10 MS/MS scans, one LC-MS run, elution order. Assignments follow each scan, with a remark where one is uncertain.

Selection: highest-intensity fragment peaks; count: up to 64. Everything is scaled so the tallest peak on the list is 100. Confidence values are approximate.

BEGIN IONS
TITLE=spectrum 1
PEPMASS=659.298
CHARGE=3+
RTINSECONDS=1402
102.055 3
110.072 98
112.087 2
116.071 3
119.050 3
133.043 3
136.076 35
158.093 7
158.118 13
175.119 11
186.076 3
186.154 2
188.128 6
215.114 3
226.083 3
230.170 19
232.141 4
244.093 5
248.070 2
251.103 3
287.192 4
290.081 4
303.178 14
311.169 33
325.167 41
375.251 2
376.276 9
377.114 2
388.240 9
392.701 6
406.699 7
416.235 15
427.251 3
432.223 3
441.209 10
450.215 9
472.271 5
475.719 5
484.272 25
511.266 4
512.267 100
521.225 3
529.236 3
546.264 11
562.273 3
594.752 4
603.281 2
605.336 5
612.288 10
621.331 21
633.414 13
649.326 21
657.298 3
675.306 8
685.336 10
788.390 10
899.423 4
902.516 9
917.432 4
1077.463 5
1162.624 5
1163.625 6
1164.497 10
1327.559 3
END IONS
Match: (tmt)-GD(-h2o)AGHYSC(cam)EIENEAGR - 0.85
Calculated mass: 1974.8693 Da | Taxon: Mus musculus | Stretches of unproven order: D2-G4
Marked peaks:
102.06,Imm-E
110.07,Imm-H
112.09,Imm-R-NH3
133.04,Imm-C(cam)
136.08,Imm-Y
158.09,y1-NH3
175.12,y1
215.11,y2-NH3
226.08,int. D(-h2o)AG
230.17,tag ion
232.14,y2
244.09,int. EN
248.07,int. SC(cam)
251.10,int. YS
287.19,b1
290.08,int. C(cam)E
303.18,y3
325.17,b5 2+
377.11,int. SC(cam)E
406.70,b6 2+
427.25,a3
432.22,y4
441.21,b7-H2O 2+
450.22,b7 2+
484.27,a4
512.27,b4
521.23,b8-H2O 2+
529.24,y5-NH3
546.26,y5
594.75,b9 2+
621.33,a5
649.33,b5
657.30,y6-H2O
675.31,y6
788.39,y7
899.42,b7
917.43,y8
1077.46,y9
1164.50,y10
1327.56,y11

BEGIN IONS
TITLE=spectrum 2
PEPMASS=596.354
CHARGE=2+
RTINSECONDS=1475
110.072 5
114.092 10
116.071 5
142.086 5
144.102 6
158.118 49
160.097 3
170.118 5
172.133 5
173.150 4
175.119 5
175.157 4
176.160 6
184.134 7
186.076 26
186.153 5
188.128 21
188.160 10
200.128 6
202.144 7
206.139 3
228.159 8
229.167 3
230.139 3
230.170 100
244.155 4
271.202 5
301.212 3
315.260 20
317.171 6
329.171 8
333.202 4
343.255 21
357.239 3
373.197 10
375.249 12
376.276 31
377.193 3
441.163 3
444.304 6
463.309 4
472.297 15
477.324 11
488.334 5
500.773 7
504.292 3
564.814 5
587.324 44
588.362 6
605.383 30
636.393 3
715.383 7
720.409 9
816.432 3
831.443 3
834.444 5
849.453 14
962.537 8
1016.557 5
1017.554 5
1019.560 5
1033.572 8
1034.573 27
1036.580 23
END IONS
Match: (tmt)-LES(-h2o)TSSK(tmt) - 0.35; else (tmt)-LESTS(-h2o)SK(tmt) - 0.35; else (tmt)-LEST(-h2o)SSK(tmt) - 0.15
Localization is not certain.
Taxon: Mus musculus
Marked peaks for the first candidate:
230.17,tag ion
315.26,a1
343.26,b1
376.28,y1
444.30,a2
463.31,y2
472.30,b2
720.41,y5
816.43,b6
831.44,y6-H2O
849.45,y6

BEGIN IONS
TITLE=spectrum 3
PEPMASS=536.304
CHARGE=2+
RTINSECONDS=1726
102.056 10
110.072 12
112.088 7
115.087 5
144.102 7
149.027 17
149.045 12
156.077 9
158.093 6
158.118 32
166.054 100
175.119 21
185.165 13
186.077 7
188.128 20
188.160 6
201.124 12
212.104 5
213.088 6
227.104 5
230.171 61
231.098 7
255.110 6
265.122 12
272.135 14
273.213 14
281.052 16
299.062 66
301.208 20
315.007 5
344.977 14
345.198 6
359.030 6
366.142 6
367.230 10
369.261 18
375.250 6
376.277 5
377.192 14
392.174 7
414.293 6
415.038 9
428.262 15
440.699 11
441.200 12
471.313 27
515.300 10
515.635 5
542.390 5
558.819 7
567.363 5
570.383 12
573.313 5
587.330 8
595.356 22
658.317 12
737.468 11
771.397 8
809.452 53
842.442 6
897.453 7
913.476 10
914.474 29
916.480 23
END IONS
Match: (tmt)-ALGVTED(-h2o)R - 0.90
Calculated mass: 1070.5923 Da | Taxon: Mus musculus | Stretches of unproven order: T5-E6
Marked peaks:
102.06,Imm-E
112.09,Imm-R-NH3
158.09,y1-NH3
175.12,y1
230.17,tag ion
255.11,y2-NH3
272.14,y2
273.21,a1
301.21,b1
414.29,b2
471.31,b3
542.39,a4
570.38,b4
658.32,y6
771.40,y7

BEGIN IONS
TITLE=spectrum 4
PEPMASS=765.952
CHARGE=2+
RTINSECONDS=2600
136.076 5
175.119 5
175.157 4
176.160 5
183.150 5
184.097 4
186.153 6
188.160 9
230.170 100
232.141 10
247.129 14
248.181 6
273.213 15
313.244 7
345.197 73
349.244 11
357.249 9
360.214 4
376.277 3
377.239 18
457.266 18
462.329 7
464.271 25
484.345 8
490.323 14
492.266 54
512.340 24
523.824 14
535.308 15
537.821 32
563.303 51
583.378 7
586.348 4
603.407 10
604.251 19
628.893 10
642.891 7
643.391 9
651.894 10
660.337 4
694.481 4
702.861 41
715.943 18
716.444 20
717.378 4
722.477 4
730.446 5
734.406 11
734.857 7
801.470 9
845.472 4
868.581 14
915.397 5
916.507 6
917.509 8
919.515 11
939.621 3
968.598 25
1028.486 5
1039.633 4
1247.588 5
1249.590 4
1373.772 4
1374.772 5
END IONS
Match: (tmt)-DFAPGK(succ)PLK(tmt) - 0.60
Marked peaks:
230.17,tag ion
345.20,b1
376.28,y1
464.27,a2
492.27,b2
535.31,a3
563.30,b3
717.38,b5
968.60,y6
1039.63,y7

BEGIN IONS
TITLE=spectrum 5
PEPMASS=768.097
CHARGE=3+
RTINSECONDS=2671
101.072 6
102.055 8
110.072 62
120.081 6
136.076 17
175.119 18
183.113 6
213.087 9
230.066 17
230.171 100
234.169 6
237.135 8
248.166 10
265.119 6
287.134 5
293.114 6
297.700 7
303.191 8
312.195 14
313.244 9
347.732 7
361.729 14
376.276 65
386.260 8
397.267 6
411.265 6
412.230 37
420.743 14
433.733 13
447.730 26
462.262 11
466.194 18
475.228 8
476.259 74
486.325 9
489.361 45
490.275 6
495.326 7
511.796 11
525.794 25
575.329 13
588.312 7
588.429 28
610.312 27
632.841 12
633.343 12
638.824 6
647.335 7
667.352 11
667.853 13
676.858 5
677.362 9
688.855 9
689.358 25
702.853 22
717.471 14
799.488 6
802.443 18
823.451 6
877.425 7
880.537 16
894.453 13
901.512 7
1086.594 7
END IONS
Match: (tmt)-EVHK(succ)QVVDSAYEVIK(tmt) - 0.75
Marked peaks:
101.07,Imm-Q
102.06,Imm-E
110.07,Imm-H
136.08,Imm-Y
230.17,tag ion
237.14,int. VH
265.12,int. YE-CO
293.11,int. YE
376.28,y1
412.23,b4 2+
476.26,b5 2+
489.36,y2
525.79,b6 2+
575.33,b7 2+
588.43,y3
632.84,b8 2+
633.34,b8 2+ M+1
667.35,b9-H2O 2+
667.85,b9-H2O 2+ M+1
717.47,y4
823.45,b4
880.54,y5

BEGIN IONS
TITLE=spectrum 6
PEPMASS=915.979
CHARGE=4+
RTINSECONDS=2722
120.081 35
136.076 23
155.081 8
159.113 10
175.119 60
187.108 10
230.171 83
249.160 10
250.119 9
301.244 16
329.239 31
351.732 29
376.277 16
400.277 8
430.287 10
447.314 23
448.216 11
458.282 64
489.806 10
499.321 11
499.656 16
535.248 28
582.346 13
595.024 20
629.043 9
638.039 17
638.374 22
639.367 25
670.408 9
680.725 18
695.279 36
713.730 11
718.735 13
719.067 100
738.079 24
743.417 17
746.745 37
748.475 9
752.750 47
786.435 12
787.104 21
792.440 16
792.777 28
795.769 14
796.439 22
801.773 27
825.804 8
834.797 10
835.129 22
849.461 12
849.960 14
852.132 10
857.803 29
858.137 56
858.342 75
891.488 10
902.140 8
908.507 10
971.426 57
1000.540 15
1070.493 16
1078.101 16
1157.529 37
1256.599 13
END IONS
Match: (tmt)-VEPPK(tmt)K(tmt)EGTEEQDTFVSVIYC(cam)SGTDR isolated at M+2 - 0.99
Calculated mass: 3657.8805 Da | Taxon: Mus musculus | Stretches of unproven order: P3-E7, G8-E10, G23-D25
Marked peaks:
120.08,Imm-F
136.08,Imm-Y
159.11,int. VS-CO
175.12,y1
187.11,int. VS
230.17,tag ion
301.24,a1
329.24,b1
430.29,a2
448.22,y4
458.28,b2
499.32,b7 3+
499.66,b7 3+ M+1
535.25,y5
595.02,b10 3+
638.04,b11 3+
638.37,b11 3+ M+1
680.73,b12 3+
695.28,y6
719.07,b13 3+
748.48,b7 2+
752.75,b14 3+
801.77,b15 3+
834.80,b16 3+
835.13,b16 3+ M+1
858.34,y7
971.43,y8
1070.49,y9
1078.10,b13 2+
1157.53,y10
1256.60,y11

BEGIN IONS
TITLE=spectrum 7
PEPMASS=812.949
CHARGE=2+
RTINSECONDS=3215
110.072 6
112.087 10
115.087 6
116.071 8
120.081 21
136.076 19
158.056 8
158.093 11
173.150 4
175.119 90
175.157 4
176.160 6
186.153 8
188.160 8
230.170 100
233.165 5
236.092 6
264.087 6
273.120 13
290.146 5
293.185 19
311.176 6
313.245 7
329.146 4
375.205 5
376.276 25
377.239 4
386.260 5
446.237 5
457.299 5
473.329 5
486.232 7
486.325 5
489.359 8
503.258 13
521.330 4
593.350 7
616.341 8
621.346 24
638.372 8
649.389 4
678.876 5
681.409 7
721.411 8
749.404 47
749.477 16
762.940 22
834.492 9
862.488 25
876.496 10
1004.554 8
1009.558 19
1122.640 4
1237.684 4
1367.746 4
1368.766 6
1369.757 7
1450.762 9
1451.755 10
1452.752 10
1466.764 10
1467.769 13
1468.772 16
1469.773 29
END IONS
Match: (tmt)-YK(succ)QIFLGGVDR - 0.90
Calculated mass: 1623.8823 Da | Taxon: Mus musculus | Stretches of unproven order: Y1-K2, G8-V9
Marked peaks:
112.09,Imm-R-NH3
120.08,Imm-F
136.08,Imm-Y
158.09,y1-NH3
175.12,y1
230.17,tag ion
273.12,y2-NH3
290.15,y2
329.15,int. GGVD
375.21,int. FLGG
446.24,y4
486.23,y5-NH3
503.26,y5
593.35,a2
616.34,y6
621.35,b2
721.41,a3
749.40,b3
834.49,a4
862.49,b4
876.50,y8
1004.55,y9
1009.56,b5
1122.64,b6

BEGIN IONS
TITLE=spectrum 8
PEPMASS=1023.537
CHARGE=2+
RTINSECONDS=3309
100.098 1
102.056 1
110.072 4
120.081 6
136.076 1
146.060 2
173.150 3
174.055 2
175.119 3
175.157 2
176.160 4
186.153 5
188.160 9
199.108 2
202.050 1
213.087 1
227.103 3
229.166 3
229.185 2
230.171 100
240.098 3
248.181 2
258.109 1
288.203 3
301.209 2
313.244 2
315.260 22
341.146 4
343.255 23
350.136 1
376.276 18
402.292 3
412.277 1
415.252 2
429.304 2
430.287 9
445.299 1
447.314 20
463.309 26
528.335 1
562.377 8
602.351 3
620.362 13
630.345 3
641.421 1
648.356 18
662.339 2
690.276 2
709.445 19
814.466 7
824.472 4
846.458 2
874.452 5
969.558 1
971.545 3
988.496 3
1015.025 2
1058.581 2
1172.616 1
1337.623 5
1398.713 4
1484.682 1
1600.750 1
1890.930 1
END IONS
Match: (tmt)-ISW(diox)PENSFDFVSK(tmt) - 0.90
Calculated mass: 2045.0512 Da | Taxon: Mus musculus | Stretches of unproven order: P4-E5
Marked peaks:
102.06,Imm-E
120.08,Imm-F
199.11,int. PE-CO
227.10,int. PE
230.17,tag ion
315.26,a1
341.15,int. PEN
343.26,b1
350.14,int. SFD
376.28,y1
402.29,a2
412.28,b2-H2O
430.29,b2
445.30,y2-H2O
463.31,y2
562.38,y3
620.36,a3
630.35,b3-H2O
648.36,b3
690.28,int. PENSFD
709.45,y4
824.47,y5
846.46,a5
874.45,b5
971.55,y6
988.50,b6
1015.03,p-NH3 2+
1058.58,y7
1172.62,y8
1337.62,b9
1398.71,y10
1484.68,b10

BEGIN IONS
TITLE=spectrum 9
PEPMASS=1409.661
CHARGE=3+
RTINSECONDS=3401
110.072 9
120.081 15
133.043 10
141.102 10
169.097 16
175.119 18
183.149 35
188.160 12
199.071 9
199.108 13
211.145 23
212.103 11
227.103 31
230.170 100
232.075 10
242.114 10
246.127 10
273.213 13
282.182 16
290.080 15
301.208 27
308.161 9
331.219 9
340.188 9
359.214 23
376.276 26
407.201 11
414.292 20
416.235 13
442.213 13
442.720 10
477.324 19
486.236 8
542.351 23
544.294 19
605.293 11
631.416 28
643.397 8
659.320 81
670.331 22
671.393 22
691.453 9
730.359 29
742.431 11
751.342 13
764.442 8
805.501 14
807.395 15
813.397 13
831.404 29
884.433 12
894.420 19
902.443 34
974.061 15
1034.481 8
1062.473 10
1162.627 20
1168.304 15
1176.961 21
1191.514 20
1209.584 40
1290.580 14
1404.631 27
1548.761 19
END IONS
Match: (tmt)-EGQDATAC(cam)EVNPLAC(cam)LSQTATC(cam)APEIPAFSHGGFAYR isolated at M+1 - 0.90
Calculated mass: 4224.9506 Da | Taxon: Mus musculus | Stretches of unproven order: P12-A23, P24-I26, P27-F29, G32-Y36
Marked peaks:
110.07,Imm-H
120.08,Imm-F
133.04,Imm-C(cam)
141.10,int. AP-CO
169.10,int. AP
175.12,y1
183.15,int. PL-CO
199.11,int. PE-CO
211.15,int. PL
212.10,int. NP
227.10,int. PE
230.17,tag ion
232.08,int. AC(cam)
282.18,int. PLA
290.08,int. C(cam)E
331.22,a1
340.19,int. PEI
359.21,b1
416.24,b2
442.21,int. PLAC(cam)
544.29,b3
605.29,y11 2+
659.32,b4
670.33,y6
730.36,b5
807.40,y7
813.40,b6-H2O
831.40,b6
884.43,b7-H2O
894.42,y8
902.44,b7
1034.48,a8
1062.47,b8
1191.51,b9
1209.58,y11
1290.58,b10
1404.63,b11
1548.76,y14

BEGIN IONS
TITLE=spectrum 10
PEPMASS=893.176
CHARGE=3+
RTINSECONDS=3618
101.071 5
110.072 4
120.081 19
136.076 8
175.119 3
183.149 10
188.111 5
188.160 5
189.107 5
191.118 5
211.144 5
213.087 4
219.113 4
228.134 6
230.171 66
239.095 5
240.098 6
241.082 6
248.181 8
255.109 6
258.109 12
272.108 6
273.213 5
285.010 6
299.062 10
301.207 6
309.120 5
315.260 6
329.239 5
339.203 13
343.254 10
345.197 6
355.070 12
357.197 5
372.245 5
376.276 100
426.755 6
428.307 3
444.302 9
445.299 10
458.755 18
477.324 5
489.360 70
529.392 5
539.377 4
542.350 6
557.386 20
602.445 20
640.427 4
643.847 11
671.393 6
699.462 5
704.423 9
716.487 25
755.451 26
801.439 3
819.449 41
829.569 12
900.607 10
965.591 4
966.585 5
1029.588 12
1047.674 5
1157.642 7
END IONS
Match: (tmt)-LTIM(ox)DPLQEANGTFALNLLK(tmt) isolated at M+1 - 0.95
Calculated mass: 2675.4974 Da | Taxon: Mus musculus | Stretches of unproven order: P6-L7, E9-T13
Marked peaks:
101.07,Imm-Q
120.08,Imm-F
183.15,int. PL-CO
191.12,int. FA-CO
211.14,int. PL
213.09,int. DP
219.11,int. FA
228.13,int. LN
230.17,tag ion
240.10,int. QE-H2O
258.11,int. QE
315.26,a1
339.20,int. PLQ
343.25,b1
376.28,y1
444.30,b2
489.36,y2
529.39,a3
539.38,b3-H2O
557.39,b3
602.45,y3
640.43,b4-CH4SO
699.46,y4-NH3
704.42,b4
716.49,y4
755.45,b5-CH4SO
801.44,b5-H2O
819.45,b5
829.57,y5
900.61,y6
965.59,b7-CH4SO
1029.59,b7
1047.67,y7
1157.64,b8

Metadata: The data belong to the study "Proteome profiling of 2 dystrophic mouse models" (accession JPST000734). Taxon: Mus musculus. The protease used was trypsin. The mass spectrometer used was Q Exactive, with HCD as the fragmentation method.